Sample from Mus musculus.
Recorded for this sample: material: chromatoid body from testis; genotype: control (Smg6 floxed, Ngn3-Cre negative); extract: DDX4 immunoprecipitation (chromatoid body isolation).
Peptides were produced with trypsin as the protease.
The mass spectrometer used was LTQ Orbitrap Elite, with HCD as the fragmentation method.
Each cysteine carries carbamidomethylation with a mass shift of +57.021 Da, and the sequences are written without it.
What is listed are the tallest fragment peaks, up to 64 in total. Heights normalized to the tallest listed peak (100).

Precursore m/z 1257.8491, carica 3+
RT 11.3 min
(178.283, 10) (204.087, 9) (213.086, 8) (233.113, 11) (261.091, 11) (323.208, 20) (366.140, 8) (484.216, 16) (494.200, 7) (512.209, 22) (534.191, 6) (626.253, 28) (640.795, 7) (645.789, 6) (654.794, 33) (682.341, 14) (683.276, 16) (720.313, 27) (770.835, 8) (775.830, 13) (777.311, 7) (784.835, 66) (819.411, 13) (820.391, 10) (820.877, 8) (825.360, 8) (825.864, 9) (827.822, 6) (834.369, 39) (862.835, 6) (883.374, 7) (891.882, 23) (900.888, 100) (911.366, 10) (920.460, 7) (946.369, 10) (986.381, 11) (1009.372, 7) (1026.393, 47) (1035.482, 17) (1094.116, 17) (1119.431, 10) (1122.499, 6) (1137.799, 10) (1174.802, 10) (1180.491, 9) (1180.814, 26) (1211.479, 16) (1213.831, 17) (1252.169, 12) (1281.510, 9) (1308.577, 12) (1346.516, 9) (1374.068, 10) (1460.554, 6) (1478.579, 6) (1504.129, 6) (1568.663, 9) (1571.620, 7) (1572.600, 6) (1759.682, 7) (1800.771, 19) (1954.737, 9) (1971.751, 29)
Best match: TGSEHNGPMDGQSGSETSPDPPKGSSQHTDSGEMEVD - high, 90%
Chemical formula: C148H227N45O67S2 | Calculated monoisotopic mass: 3770.5180 Da | Intensity explained: 48% | Backbone bonds with an ion: 11 of 36 | Species: Mus musculus | Precursor neutral mass: 3770.525 Da
Peak annotations:
(178.283, 10) [?] (204.087, 9) [?] (213.086, 8) [internal-PD] (233.113, 11) [y2] (261.091, 11) [internal-EM] (323.208, 20) [internal-PPK] (366.140, 8) [?] (484.216, 16) [a5] (494.200, 7) [b5-H2O] (512.209, 22) [b5] (534.191, 6) [?] (626.253, 28) [b6] (640.795, 7) [?] (645.789, 6) [?] (654.794, 33) [?] (682.341, 14) [?] (683.276, 16) [b7] (720.313, 27) [?] (770.835, 8) [?] (775.830, 13) [?] (777.311, 7) [?] (784.835, 66) [?] (819.411, 13) [?] (820.391, 10) [?] (820.877, 8) [?] (825.360, 8) [?] (825.864, 9) [?] (827.822, 6) [b17-H2O(2+)] (834.369, 39) [?] (862.835, 6) [?] (883.374, 7) [a9] (891.882, 23) [y17-H2O(2+)] (900.888, 100) [y17(2+)] (911.366, 10) [b9] (920.460, 7) [?] (946.369, 10) [?] (986.381, 11) [b20(2+)] (1009.372, 7) [b10-NH3] (1026.393, 47) [b10] (1035.482, 17) [?] (1094.116, 17) [?] (1119.431, 10) [y10] (1122.499, 6) [?] (1137.799, 10) [?] (1174.802, 10) [?] (1180.491, 9) [?] (1180.814, 26) [?] (1211.479, 16) [b12] (1213.831, 17) [?] (1252.169, 12) [prec-NH3(3+)] (1281.510, 9) [?] (1308.577, 12) [?] (1346.516, 9) [?] (1374.068, 10) [?] (1460.554, 6) [y14-H2O] (1478.579, 6) [y14] (1504.129, 6) [?] (1568.663, 9) [?] (1571.620, 7) [?] (1572.600, 6) [?] (1759.682, 7) [b18] (1800.771, 19) [y17] (1954.737, 9) [b20-NH3] (1971.751, 29) [b20]